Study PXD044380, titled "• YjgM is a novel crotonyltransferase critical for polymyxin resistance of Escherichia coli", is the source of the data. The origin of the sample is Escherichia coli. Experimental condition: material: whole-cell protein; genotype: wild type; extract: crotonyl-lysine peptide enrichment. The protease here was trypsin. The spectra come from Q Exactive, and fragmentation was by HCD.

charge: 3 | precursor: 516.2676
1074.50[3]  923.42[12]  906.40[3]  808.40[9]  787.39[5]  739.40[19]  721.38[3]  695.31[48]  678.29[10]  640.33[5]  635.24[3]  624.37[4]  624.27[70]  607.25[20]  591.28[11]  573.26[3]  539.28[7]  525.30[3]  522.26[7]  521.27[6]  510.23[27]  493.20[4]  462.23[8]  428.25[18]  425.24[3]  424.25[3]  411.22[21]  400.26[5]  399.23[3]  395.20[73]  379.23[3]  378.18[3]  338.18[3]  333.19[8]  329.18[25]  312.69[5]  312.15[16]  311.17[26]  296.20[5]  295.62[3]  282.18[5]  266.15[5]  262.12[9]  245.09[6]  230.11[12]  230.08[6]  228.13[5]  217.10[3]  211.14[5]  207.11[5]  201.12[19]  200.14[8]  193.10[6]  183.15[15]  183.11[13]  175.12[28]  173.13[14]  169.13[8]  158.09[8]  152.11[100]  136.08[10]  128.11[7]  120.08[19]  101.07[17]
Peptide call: VTQVK[+68.0262]DLANDGYR [99%]
Calculated monoisotopic mass: 1545.7787 Da | Share of listed intensity explained: 69% | Taxon: Escherichia coli | Order not fixed by the main ion series: V1-T2
Labelled peaks:
mz,ion
101.07,imm Q
136.08,imm Y
158.09,y1-NH3
173.13,a2
175.12,y1
183.11,b2-H2O
200.14,int QV-CO
201.12,b2
228.13,int QV
230.08,int ND
230.11,int TQ
296.20,int VK[+68.0262]
311.17,b3-H2O
312.15,b3-NH3
312.69,b5(2+)
329.18,b3
338.18,y2
378.18,y3-NH3
395.20,y3
400.26,a4
411.22,b4-NH3
424.25,int QVK[+68.0262]
425.24,int K[+68.0262]DL
428.25,b4
493.20,y4-NH3
510.23,y4
525.30,int TQVK[+68.0262]
539.28,int QVK[+68.0262]D
607.25,y5-NH3
624.27,y5
624.37,b5
678.29,y6-NH3
695.31,y6
721.38,b6-H2O
739.40,b6
808.40,y7
906.40,y8-NH3
923.42,y8